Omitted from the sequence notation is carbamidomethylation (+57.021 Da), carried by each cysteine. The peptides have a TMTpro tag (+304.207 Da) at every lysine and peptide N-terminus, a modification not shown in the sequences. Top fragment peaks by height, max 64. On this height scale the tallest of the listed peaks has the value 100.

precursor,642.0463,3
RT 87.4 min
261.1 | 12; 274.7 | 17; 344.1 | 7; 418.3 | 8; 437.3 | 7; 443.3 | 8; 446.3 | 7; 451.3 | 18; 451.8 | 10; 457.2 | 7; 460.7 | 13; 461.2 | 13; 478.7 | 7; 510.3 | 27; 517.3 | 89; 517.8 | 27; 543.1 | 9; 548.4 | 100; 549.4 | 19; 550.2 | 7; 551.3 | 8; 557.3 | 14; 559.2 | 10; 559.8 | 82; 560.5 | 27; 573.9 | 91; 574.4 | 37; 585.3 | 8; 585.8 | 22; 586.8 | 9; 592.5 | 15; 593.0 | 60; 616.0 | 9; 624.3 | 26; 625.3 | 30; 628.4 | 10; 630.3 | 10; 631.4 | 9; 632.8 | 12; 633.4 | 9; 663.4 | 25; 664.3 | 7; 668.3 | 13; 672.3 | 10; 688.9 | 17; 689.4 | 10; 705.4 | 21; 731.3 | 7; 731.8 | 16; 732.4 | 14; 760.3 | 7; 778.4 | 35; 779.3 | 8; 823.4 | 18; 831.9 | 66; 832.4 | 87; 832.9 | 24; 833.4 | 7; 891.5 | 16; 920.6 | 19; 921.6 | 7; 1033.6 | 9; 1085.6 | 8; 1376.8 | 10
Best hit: ITSVSQLLDDPK [99%]
Modifications: only the fixed ones; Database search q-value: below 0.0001; Observed mass: 1923.117 Da; Residues the ladder does not order: T2-V4, S5-Q6
Assigned peaks: 451.3: y1 +K | 548.4: y2 +P | 274.7: y2(2+) | 663.4: y3 +D | 778.4: y4 +D | 891.5: y5 +L | 446.3: y5(2+) | 418.3: b1 +I | 705.4: b4 +TSV | 920.6: b6 +SQ | 460.7: b6(2+) | 1033.6: b7 +L | 517.3: b7(2+) | 573.9: b8(2+) +L | 1376.8: b10 +DD | 688.9: b10(2+) | 760.3: y4-H2O | 451.8: b6-H2O(2+) | 549.4: y2 isotope | 664.3: y3 isotope | 779.3: y4 isotope | 921.6: b6 isotope

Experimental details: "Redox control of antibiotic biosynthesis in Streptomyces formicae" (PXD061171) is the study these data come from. The specimen is from Streptomyces formicae. The sample: material: whole-cell biomass; medium: SFM agar; time: 5 days growth. The digesting enzyme was trypsin. The instrument was Orbitrap Eclipse, and the fragmentation method was CID. Fragment masses are of low resolution, good to about 0.5 m/z.